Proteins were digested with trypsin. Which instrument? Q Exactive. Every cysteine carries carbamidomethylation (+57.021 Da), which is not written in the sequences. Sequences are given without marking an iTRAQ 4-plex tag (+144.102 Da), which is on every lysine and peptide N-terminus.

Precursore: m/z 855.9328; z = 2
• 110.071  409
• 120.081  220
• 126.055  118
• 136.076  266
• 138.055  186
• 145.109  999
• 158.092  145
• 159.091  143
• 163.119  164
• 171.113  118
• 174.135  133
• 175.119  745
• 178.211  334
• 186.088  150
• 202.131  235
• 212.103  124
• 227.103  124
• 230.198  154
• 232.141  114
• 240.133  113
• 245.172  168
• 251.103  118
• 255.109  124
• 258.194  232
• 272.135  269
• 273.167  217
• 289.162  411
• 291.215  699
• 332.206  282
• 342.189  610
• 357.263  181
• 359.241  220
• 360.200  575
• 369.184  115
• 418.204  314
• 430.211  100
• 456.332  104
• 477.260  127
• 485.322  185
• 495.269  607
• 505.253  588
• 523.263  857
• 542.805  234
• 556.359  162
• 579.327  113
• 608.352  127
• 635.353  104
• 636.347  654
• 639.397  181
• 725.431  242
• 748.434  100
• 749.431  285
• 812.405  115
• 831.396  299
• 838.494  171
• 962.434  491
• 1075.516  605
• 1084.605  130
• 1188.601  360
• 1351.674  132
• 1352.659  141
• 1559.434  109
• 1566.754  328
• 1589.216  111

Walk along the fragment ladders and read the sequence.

Neutral precursor mass: 1709.851 Da, from m/z 855.9328 at charge 2+.

In the y series, reading runs from the C-terminus and begins at water plus a proton (19.018):
y1 175.119: +156.101 = R
y2 289.162: +114.043 = N
y3 418.204: +129.042 = E
y ion 831.396: +413.192 = a gap (residues unknown)
y ion 962.434: +131.038 = M
y ion 1075.516: +113.082 = L/I
y ion 1188.601: +113.085 = L/I
y ion 1351.674: +163.073 = Y
Final y -> MH+: 359.18 = a gap that fits N + T, or Q + S, after taking off the terminal +144.10 (order open)

Reading from the N-terminal end, the b series starts at a proton (1.007):
b1 202.131: +201.124 = G with the terminal +144.10
b2 273.167: +71.036 = A
b3 360.200: +87.033 = S
b4 523.263: +163.063 = Y
b5 636.347: +113.084 = L/I
b6 749.431: +113.084 = L/I

Combined: GASYLLM[413.192 Da]ENR. These steps give only the mass of each gap. Any L could be I.

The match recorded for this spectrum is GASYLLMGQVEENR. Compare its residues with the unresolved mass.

GQVE accounts for the 413.192 gap (calc. 413.191).
The whole peptide comes to 1709.853 Da, against 1709.851 measured.

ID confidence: 99%
What each peak is:
  175.12 y1
  289.16 y2
  418.20 y3
  831.40 y7
  962.43 y8
  1075.52 y9
  1188.60 y10
  1351.67 y11
  202.13 b1
  273.17 b2
  360.20 b3
  523.26 b4
  636.35 b5
  749.43 b6
  158.09 y1-NH3
  272.14 y2-NH3
  342.19 b3-H2O
  505.25 b4-H2O
  174.14 a1
  245.17 a2
  332.21 a3
  495.27 a4
  608.35 a5
  186.09 int. GQ
  251.10 int. SY
  430.21 int. LMGQ
  136.08 imm(Y)
  145.11 whole tag